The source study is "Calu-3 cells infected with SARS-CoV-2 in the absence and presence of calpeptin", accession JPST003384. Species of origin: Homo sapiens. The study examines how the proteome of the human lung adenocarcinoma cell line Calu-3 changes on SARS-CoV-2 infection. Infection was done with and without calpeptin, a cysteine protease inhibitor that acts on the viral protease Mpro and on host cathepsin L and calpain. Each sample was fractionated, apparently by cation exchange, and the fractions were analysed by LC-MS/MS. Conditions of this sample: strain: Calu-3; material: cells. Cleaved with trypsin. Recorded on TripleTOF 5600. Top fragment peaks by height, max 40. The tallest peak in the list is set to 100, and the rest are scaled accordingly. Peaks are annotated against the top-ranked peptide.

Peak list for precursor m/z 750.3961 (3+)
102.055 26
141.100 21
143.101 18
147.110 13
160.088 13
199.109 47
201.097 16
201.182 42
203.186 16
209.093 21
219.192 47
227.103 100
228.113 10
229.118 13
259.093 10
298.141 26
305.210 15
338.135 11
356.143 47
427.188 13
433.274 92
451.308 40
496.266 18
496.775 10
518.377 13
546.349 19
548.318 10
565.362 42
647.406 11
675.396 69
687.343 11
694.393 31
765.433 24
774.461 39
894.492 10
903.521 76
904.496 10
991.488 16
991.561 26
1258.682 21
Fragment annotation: 451.308 -> y1, 565.362 -> y2, 694.393 -> y3, 765.433 -> y4, 894.492 -> y5, 496.266 -> y6^2+, 433.274 -> b1, 546.349 -> b2, 675.396 -> b3, 774.461 -> b4, 903.521 -> b5, 647.406 -> a3, 338.135 -> EPE-H2O internal, 356.143 -> EPE internal, 102.055 -> immonium E, 305.210 -> intact tag
Peptide: [iTRAQ8plex]-QLEVEPEEPEAENK[iTRAQ8plex] [near certain]
Formula: C83[13C]14H157N23[15N]2O35
Calculated mass: 2248.1684 Da
Precursor mass error: -0.9 ppm
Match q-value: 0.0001
Measured neutral mass: 2248.166 Da